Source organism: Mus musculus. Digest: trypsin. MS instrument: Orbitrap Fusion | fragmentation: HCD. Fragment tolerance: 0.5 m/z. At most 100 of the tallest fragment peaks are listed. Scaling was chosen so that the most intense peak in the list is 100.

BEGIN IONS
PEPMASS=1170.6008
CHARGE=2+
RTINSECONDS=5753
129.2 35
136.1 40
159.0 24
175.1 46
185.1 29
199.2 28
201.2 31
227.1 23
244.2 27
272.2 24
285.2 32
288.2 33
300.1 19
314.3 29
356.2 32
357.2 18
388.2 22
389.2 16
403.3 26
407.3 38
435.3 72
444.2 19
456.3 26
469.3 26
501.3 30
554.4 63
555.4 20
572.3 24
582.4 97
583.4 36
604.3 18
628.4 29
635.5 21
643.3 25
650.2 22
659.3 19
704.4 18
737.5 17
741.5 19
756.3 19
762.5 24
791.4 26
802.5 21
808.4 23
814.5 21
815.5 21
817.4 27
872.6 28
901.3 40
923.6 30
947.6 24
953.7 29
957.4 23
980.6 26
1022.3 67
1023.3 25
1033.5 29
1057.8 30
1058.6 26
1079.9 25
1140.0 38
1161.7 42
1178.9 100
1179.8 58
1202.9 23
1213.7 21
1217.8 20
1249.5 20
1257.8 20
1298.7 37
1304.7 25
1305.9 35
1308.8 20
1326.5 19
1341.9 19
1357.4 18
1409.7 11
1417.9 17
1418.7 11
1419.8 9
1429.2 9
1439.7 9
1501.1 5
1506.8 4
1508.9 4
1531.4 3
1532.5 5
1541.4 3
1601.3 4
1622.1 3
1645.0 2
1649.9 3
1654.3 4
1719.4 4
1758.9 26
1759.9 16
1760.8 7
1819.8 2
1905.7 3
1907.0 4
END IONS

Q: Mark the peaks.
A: 175.1: y1; 815.5: y7; 1033.5: y9; 1217.8: y11; 1304.7: y12; 1417.9: y13; 1758.9: y16; 1905.7: y17; 953.7: y17^2; 1022.3: y18^2; 1057.8: y19^2; 227.1: b2; 435.3: b4; 582.4: b5; 808.4: b7; 923.6: b8; 1645.0: y15-NH3; 1508.9: b14-NH3; 199.2: a2; 407.3: a4; 554.4: a5; 1161.7: p-H2O^2; 136.1: Imm-Y; 583.4: b5 13C; 1418.7: y13 13C; 1759.9: y16 13C

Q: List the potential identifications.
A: {"ILAHFPEDLSLAFAYGSAVYR": "99%"}

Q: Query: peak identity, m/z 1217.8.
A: That peak, m/z 1217.8, is y11: the last 11 residues (LAFAYGSAVYR), charge 1+.

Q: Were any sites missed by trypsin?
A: No.

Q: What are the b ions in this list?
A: b2, b4, b5, b7 and b8.